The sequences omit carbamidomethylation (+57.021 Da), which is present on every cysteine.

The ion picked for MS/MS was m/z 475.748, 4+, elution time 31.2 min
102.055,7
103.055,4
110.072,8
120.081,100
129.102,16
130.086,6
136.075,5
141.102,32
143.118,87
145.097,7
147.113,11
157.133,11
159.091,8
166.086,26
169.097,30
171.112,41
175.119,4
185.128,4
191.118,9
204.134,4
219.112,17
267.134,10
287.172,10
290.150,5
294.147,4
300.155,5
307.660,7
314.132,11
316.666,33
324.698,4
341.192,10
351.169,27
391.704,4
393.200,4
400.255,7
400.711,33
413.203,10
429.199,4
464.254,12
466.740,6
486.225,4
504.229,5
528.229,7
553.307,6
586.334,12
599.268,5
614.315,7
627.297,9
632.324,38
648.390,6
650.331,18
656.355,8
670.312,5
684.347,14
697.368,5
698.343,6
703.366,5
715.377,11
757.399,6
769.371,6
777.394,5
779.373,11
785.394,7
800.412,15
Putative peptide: VPTDVDAAFAIPAPGHHGK
Probability correct: 0.99
Could also be: -
Mods: none; Elemental formula: C86H130N24O25; Backbone bonds with an ion: 9 of 18; Source protein: Vitronectin b isoform X1 (vtnb, A0ABM3EP01); Position in protein: 223-241; Protein's organism: Salmo salar; Stretches of unproven order: V1-D4, V5-D6, F9-I11, P14-H16
Assigned peaks:
- 120.081: Imm-F
- 632.324: y6
- 316.666: y6^2
- 400.711: y8^2
- 129.102: y1-H2O
- 800.412: y8
- 314.132: int PTD
- 147.113: y1
- 413.203: b4
- 341.192: y3
- 627.297: b6
- 110.072: Imm-H
- 528.229: int PTDVD
- 769.371: b8
- 130.086: y1-NH3
- 290.150: int AAF
- 703.366: y7
- 599.268: int PTDVDA
- 204.134: y2
- 429.199: int PGHH

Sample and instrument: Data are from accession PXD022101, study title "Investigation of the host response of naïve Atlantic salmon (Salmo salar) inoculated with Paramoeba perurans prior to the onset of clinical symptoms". Source organism: Salmo salar. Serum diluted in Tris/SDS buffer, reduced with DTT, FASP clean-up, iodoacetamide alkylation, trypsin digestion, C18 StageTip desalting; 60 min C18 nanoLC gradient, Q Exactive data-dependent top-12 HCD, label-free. Sample conditions: material: blood serum. Digestion was done with trypsin. The peptide ions were fragmented by HCD; the mass spectrometer was Q Exactive.